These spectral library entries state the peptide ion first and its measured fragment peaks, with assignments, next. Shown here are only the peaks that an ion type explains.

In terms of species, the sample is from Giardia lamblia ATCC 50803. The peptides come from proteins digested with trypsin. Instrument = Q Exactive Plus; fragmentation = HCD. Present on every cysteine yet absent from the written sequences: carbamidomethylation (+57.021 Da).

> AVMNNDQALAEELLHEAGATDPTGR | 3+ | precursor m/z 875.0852
(430.241 100) <y4>
(774.372 24) <y8>
(833.904 59) <y16^2>
(845.405 31) <y9>
(925.963 34) <y18^2>
(926.465 49) <y18^2 M+1>
(974.451 25) <y10>
(981.492 26) <y19-NH3^2>
(989.985 37) <y19^2>
(1104.526 31) <y21^2>
(1111.518 33) <y11>
(1161.549 34) <y22^2>
(1224.579 27) <y12>
Estimated confidence: firm

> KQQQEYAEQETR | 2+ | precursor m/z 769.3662
(136.076 37) <Imm-Y>
(175.120 47) <y1>
(231.099 31) <int ET>
(240.135 40) <b2-NH3>
(257.161 16) <b2>
(276.168 44) <y2>
(533.273 38) <y4>
(662.312 32) <y5>
(696.314 39) <y11-H2O^2>
(733.355 39) <y6>
(760.857 51) <p-NH3^2>
(761.356 56) <p-NH3^2 M+1>
(896.422 65) <y7>
(1025.457 45) <y8>
(1153.516 52) <y9>
(1281.576 100) <y10>
(1409.642 36) <y11>
Estimated confidence: firm

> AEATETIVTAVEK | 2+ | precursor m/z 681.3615
(102.055 18) <Imm-E>
(129.102 25) <y1-H2O>
(130.086 8) <y1-NH3>
(147.113 24) <y1>
(173.092 73) <a2>
(201.087 100) <b2>
(213.087 9) <int TE-H2O>
(231.097 10) <int TE>
(258.146 12) <y2-H2O>
(272.124 25) <b3>
(276.155 12) <y2>
(355.162 10) <b4-H2O>
(371.230 13) <y7-H2O^2>
(375.224 10) <y3>
(446.261 12) <y4>
(547.308 27) <y5>
(646.378 38) <y6>
(759.461 23) <y7>
(860.510 43) <y8>
(989.551 29) <y9>
(1090.597 20) <y10>
(1161.635 23) <y11>
Estimated confidence: firm

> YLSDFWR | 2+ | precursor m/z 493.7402
(86.097 100) <Imm-L/I>
(88.040 2) <Imm-D>
(120.081 27) <Imm-F>
(136.076 64) <Imm-Y>
(159.092 4) <Imm-W>
(173.128 5) <int LS-CO>
(175.119 10) <y1>
(201.123 8) <int LS>
(249.159 30) <a2>
(277.154 4) <b2>
(508.267 10) <y3>
(710.325 26) <y5>
(823.410 6) <y6>
Estimated confidence: good

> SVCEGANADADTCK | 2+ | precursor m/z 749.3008
(129.102 30) <y1-H2O>
(133.043 94) <Imm-C(cam)>
(147.113 26) <y1>
(159.113 91) <a2>
(187.108 41) <b2>
(262.085 32) <int TC>
(290.081 59) <int CE>
(307.144 30) <y2>
(347.102 30) <int CEG>
(347.139 20) <b3>
(408.189 34) <y3>
(523.222 25) <y4>
(594.255 46) <y5>
(647.243 21) <y12-H2O^2>
(656.252 10) <y12^2>
(709.285 41) <y6>
(780.314 37) <y7>
(894.362 59) <y8>
(965.402 21) <y9>
(1022.423 100) <y10>
(1151.465 25) <y11>
(1311.497 25) <y12>
Estimated confidence: firm

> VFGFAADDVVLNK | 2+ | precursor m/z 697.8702
(120.081 100) <Imm-F>
(129.102 25) <y1-H2O>
(130.087 7) <y1-NH3>
(147.113 15) <y1>
(177.102 9) <int FG-CO>
(205.097 14) <int FG>
(219.150 86) <a2>
(247.144 37) <b2>
(261.156 18) <y2>
(276.134 8) <int GFA>
(304.165 31) <b3>
(314.171 9) <int DVV>
(352.166 9) <int FGF>
(374.240 21) <y3>
(473.308 14) <y4>
(572.379 7) <y5>
(687.402 6) <y6>
(802.430 14) <y7>
(873.467 26) <y8>
(944.505 30) <y9>
(1091.575 8) <y10>
(1148.596 37) <y11>
Estimated confidence: firm